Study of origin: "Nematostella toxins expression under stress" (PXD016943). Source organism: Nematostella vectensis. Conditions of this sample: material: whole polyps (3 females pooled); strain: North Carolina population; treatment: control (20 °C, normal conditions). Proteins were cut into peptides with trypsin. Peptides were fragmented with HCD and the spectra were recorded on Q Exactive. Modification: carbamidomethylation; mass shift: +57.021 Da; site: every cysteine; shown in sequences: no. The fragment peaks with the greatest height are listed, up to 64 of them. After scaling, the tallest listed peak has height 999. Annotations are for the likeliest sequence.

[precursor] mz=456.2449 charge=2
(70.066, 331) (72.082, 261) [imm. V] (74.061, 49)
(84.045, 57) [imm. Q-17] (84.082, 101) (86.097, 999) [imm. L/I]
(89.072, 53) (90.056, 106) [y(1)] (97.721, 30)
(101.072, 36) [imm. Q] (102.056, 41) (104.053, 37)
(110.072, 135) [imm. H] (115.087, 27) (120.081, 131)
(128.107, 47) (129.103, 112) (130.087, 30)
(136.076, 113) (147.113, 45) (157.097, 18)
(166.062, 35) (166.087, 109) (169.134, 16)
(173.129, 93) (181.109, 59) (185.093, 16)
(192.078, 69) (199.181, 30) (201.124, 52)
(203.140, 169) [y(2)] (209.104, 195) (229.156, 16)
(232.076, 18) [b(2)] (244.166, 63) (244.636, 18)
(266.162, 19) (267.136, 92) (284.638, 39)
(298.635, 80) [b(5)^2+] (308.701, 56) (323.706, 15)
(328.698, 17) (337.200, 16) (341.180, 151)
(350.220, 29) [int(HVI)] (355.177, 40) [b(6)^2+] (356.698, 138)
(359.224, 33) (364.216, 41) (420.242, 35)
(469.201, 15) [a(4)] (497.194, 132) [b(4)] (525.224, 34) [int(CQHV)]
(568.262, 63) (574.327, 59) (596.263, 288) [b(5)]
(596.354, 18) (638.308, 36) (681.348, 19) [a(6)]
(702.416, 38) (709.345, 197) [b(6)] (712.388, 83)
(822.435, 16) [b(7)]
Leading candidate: ACQHVILA (strong)
Modified residues: only the fixed ones; Formula: C39H66N12O11S; Theoretical neutral mass: 910.4695 Da; Share of listed intensity explained: 48%; Precursor neutral mass: 910.475 Da; Termini: one end was not made by the enzyme